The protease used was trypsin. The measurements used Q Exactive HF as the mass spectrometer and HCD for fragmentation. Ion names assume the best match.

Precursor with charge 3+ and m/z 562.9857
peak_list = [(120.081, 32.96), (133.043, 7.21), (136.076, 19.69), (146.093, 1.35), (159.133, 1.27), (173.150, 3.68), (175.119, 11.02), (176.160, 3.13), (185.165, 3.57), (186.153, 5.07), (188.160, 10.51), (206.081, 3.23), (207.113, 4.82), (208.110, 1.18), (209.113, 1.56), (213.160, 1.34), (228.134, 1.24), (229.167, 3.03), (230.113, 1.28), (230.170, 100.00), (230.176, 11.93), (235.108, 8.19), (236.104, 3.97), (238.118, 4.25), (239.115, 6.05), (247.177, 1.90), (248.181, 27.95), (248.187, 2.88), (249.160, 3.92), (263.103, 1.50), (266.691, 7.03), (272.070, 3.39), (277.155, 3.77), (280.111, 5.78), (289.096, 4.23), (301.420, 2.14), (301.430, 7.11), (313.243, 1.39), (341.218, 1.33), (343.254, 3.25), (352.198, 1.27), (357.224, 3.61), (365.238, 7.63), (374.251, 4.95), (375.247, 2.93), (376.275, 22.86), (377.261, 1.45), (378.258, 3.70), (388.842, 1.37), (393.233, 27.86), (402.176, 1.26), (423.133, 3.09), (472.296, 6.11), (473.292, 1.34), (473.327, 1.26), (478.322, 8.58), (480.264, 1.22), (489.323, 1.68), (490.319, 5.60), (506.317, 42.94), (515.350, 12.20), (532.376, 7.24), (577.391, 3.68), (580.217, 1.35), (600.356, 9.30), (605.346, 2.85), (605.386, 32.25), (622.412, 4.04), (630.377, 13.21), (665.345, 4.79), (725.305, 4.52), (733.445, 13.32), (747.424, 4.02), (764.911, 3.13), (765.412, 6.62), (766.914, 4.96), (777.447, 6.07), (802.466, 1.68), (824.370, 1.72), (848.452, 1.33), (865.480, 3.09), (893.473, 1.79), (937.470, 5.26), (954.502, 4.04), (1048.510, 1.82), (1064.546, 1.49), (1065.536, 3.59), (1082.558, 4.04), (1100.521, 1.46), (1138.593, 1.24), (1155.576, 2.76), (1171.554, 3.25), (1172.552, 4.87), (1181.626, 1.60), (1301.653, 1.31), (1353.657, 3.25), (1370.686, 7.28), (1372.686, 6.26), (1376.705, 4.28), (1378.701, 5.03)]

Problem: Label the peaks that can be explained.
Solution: {"y1 +K[+229.1629]": 376.275, "y2 +R": 532.376, "y2²⁺": 266.691, "y5 +C[+57.0215]FD": 954.502, "y6 +Q": 1082.558, "y7 +V": 1181.626, "b1 +[+229.1629]-Y": 393.233, "b2 +L": 506.317, "b3 +V": 605.386, "b4 +Q": 733.445, "b5 +C[+57.0215]": 893.473, "b7 +FD": 1155.576, "y2-NH3": 515.350, "y3-NH3": 630.377, "y4-NH3": 777.447, "y5-NH3": 937.470, "y6-H2O": 1064.546, "y6-NH3": 1065.536, "a1": 365.238, "a2": 478.322, "a3": 577.391, "a5": 865.480, "LV-CO internal": 185.165, "LV internal": 213.160, "VQ internal": 228.134, "FD-CO internal": 235.108, "FD internal": 263.103, "QC[+57.0215] internal": 289.096, "LVQ internal": 341.218, "C[+57.0215]FD internal": 423.133, "imm. F": 120.081, "imm. C(cam)": 133.043, "imm. Y": 136.076, "tag ion": 230.170}

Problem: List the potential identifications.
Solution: [+229.1629]-YLVQC[+57.0215]FDRK[+229.1629] (very strong, 99%)

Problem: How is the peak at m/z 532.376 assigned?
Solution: The peak at m/z 532.376 is the ion y2, which here means the last 2 residues (RK), charge 1+.

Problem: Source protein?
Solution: Guanine nucleotide-binding protein subunit alpha-12 (Gna12, P27600), residues 328 to 336.

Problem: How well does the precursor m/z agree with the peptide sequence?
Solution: The mass error is +1.4 ppm, as the calculated m/z is 562.9849.